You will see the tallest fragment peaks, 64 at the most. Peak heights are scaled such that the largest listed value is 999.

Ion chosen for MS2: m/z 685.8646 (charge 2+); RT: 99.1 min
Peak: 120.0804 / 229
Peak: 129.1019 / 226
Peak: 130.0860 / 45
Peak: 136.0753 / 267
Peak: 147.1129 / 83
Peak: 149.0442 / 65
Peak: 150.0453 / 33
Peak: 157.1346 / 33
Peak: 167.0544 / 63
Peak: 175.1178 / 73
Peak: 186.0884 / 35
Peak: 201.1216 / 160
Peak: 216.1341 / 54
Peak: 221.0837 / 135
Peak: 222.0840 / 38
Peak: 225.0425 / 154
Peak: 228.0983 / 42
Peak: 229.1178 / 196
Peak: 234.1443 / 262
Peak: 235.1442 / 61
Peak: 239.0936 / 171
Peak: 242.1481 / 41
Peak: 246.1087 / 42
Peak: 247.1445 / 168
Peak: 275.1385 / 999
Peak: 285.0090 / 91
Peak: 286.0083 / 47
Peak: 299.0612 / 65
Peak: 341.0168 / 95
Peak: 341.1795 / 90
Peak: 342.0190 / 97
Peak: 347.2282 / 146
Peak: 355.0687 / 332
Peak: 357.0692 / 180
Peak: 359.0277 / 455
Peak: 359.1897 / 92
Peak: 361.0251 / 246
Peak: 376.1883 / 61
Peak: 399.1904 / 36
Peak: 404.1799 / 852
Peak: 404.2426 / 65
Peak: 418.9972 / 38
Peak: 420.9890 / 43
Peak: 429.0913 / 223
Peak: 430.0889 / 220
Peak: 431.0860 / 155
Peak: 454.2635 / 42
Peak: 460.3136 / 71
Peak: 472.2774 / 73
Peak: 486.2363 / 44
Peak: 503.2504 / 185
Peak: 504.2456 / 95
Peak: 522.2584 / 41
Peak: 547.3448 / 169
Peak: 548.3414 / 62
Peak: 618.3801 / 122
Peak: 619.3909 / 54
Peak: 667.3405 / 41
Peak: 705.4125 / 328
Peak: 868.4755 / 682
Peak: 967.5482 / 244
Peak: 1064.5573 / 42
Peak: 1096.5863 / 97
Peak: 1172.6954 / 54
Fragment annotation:
147.1129	y1
234.1443	y2
347.2282	y3
460.3136	y4
547.3448	y5
618.3801	y6
705.4125	y7
868.4755	y8
967.5482	y9
1096.5863	y10
275.1385	b2
404.1799	b3
503.2504	b4
129.1019	y1-H2O
130.0860	y1-NH3
216.1341	y2-H2O
247.1445	a2
376.1883	a3
201.1216	int(SL)
228.0983	int(SAS-H2O)
229.1178	int(VE)
246.1087	int(SAS)
359.1897	int(SASL)
120.0804	immonium F
136.0753	immonium Y
ID: (+27.99)-FVEVYSASLLSK
Estimated probability: 0.85
Also possible: other (prob. 0.15)
Precursor mass error: +1.2 ppm; Intensity explained: 60%; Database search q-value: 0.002; Source protein: ATP synthase CF1 subunit delta (atpD, A0A6B7II28); Location: 122-133; Precursor neutral mass: 1369.715 Da; Order not shown by the fragments: F1-V2

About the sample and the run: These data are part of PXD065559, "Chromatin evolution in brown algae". Recorded for this sample: organism: Undaria pinnatifida; medium: Provasoli enriched seawater; extract: acid-extracted histones, in-gel trypsin digest; method: Orbitrap Astral, data-dependent acquisition. Enzyme used for proteolysis: trypsin. The fragments were produced by HCD.